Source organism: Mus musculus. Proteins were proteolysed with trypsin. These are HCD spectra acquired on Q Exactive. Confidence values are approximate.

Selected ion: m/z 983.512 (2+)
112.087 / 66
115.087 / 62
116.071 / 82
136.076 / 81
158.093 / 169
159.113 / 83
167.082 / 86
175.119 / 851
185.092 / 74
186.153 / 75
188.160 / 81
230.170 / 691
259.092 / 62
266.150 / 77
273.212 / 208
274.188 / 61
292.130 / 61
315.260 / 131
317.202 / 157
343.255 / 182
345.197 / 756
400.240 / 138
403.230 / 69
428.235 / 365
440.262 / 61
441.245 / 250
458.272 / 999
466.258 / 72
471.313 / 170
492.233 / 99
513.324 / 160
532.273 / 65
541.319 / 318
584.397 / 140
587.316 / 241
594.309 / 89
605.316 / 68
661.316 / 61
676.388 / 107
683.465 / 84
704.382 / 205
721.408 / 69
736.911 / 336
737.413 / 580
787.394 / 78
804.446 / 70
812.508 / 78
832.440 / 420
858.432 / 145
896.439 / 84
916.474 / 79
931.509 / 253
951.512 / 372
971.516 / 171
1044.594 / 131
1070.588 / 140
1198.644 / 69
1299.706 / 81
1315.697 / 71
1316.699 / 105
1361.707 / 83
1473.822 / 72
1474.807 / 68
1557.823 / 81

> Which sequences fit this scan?
(+229.16)-DM(+15.99)LYQVLAAEEPSVR - 0.99

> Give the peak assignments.
y1	175.119
y2	274.188
y4	458.272
y5	587.316
y7	787.394
y8	858.432
y9	971.516
y10	1070.588
y11	1198.644
y12	1361.707
b1	345.197
b2	492.233
b3	605.316
b5	896.439
y1-NH3	158.093
y4-H2O	440.262
y4-NH3	441.245
y14-CH4SO	1557.823
b2-CH4SO	428.235
b3-CH4SO	541.319
b4-CH4SO	704.382
b5-CH4SO	832.440
b6-CH4SO	931.509
b7-CH4SO	1044.594
a1	317.202
p-CH4SO++	951.512
internal-PS-H2O	167.082
internal-PS	185.092
internal-EE	259.092
internal-YQ	292.130
immonium R-NH3	112.087
immonium Y	136.076
whole tag	230.170

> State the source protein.
Sepiapterin reductase (Spr, Q64105), residues 179 to 193.